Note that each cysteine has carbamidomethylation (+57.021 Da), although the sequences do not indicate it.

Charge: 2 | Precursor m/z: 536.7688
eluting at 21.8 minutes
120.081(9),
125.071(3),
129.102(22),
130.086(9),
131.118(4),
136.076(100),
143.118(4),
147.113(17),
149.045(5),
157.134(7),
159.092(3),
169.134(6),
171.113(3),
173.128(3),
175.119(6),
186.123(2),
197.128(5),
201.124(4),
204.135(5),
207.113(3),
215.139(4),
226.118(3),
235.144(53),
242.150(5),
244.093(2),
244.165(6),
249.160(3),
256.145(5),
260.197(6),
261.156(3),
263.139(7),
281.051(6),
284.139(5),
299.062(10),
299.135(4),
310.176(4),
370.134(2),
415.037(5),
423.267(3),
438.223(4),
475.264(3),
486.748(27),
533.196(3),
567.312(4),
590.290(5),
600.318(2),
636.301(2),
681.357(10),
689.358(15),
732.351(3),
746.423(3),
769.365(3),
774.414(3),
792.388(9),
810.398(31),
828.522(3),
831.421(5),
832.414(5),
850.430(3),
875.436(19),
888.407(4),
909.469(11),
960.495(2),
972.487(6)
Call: YVENGSYLK (almost certain)
Mods: none | Calculated monoisotopic mass: 1071.5237 Da | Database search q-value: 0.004 | Neutral mass: 1071.523 Da | Order not shown by the fragments: G5-Y7
Assignments:
120.081(9) <?>,
125.071(3) <?>,
129.102(22) <y1-H2O>,
130.086(9) <y1-NH3>,
131.118(4) <?>,
136.076(100) <immonium Y>,
143.118(4) <?>,
147.113(17) <y1>,
149.045(5) <?>,
157.134(7) <?>,
159.092(3) <?>,
169.134(6) <?>,
171.113(3) <?>,
173.128(3) <?>,
175.119(6) <?>,
186.123(2) <?>,
197.128(5) <?>,
201.124(4) <?>,
204.135(5) <?>,
207.113(3) <?>,
215.139(4) <?>,
226.118(3) <?>,
235.144(53) <a2>,
242.150(5) <?>,
244.093(2) <internal-EN>,
244.165(6) <?>,
249.160(3) <?>,
256.145(5) <?>,
260.197(6) <y2>,
261.156(3) <?>,
263.139(7) <b2>,
281.051(6) <?>,
284.139(5) <?>,
299.062(10) <?>,
299.135(4) <?>,
310.176(4) <?>,
370.134(2) <?>,
415.037(5) <?>,
423.267(3) <?>,
438.223(4) <?>,
475.264(3) <?>,
486.748(27) <?>,
533.196(3) <?>,
567.312(4) <y5>,
590.290(5) <?>,
600.318(2) <?>,
636.301(2) <?>,
681.357(10) <y6>,
689.358(15) <?>,
732.351(3) <?>,
746.423(3) <?>,
769.365(3) <?>,
774.414(3) <?>,
792.388(9) <y7-H2O>,
810.398(31) <y7>,
828.522(3) <?>,
831.421(5) <?>,
832.414(5) <?>,
850.430(3) <?>,
875.436(19) <?>,
888.407(4) <?>,
909.469(11) <y8>,
960.495(2) <?>,
972.487(6) <?>

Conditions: Digestion: trypsin. Data were collected with HCD fragmentation on Q Exactive HF.